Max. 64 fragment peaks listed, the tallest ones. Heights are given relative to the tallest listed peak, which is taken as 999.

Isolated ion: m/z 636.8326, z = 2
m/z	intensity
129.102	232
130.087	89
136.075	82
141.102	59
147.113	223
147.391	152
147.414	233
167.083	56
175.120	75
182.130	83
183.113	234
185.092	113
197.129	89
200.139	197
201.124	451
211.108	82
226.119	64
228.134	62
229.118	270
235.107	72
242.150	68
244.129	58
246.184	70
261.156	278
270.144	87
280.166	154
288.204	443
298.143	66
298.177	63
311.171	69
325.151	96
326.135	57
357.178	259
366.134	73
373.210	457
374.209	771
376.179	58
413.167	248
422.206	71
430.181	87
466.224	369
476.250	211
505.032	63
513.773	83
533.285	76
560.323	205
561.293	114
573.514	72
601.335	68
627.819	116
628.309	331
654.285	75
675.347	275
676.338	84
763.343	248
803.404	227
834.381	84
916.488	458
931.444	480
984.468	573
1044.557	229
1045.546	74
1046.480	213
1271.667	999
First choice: VEQLQDWINK - near certain, 99%
PTMs: none
Chemical formula: C57H89N15O18
Calculated mass: 1271.6510 Da
Bond coverage: 7 of 9
Source protein: Alpha-tocopherol transfer protein-like (LOC113506549, A0A7E5WWH2)
Species: Trichoplusia ni
Measured neutral mass: 1271.651 Da
Fragment assignments:
  147.113 y1
  261.156 y2
  560.323 y4
  675.347 y5
  803.404 y6
  916.488 y7
  1044.557 y8
  229.118 b2
  357.178 b3
  129.102 y1-18
  130.087 y1-17
  244.129 y2-17
  513.773 y8-18(2+)
  211.108 b2-18
  201.124 a2

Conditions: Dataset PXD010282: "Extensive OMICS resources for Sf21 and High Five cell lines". Species in the dataset: Spodoptera frugiperda and Trichoplusia ni. Conditions of this sample: strain: High Five; material: cells; extract: tryptic peptides, high pH reversed-phase prefractionated; method: MaxQuant Andromeda peak list, HCD FTMS. Proteolytic enzyme: trypsin. Fragments with a clear isotope pattern were recalculated as singly charged ions.